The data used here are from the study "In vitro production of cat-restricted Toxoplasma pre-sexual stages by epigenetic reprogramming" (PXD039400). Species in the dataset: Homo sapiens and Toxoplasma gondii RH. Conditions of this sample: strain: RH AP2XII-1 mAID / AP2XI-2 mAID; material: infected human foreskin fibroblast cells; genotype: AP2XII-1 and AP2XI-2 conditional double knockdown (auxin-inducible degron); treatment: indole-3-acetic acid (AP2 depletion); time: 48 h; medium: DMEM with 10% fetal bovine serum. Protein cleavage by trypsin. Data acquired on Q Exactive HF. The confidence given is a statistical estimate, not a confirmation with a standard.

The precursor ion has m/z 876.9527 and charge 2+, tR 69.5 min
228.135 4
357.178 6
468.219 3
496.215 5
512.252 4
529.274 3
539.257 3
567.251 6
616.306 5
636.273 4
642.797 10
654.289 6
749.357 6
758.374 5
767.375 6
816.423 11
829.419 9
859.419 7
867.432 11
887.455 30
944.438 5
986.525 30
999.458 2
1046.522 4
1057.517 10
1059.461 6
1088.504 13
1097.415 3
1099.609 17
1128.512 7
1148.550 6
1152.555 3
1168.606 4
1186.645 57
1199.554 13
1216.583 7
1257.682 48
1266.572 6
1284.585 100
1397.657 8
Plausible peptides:
* ATADHASLVASLSPQER | 0.99
Modifications: none | Chemical formula: C73H121N23O27 | Calculated mass: 1751.8802 Da | Error: +6.1 ppm | Bond coverage: 8 of 16 | From protein: Thioredoxin domain protein (BN1205_075635, A0A0F7UZN1) | Measured neutral mass: 1751.891 Da | Residues the ladder does not order: A1-H5, S11-L12, P14-R17
Labelled peaks: 529.274 -> y4; 616.306 -> y5 +S; 816.423 -> y7 +SL; 887.455 -> y8 +A; 986.525 -> y9 +V; 1099.609 -> y10 +L; 1186.645 -> y11 +S; 1257.682 -> y12 +A; 496.215 -> b5; 567.251 -> b6 +A; 654.289 -> b7 +S; 767.375 -> b8 +L; 512.252 -> y4-NH3; 636.273 -> b7-H2O; 749.357 -> b8-H2O; 468.219 -> a5; 539.257 -> a6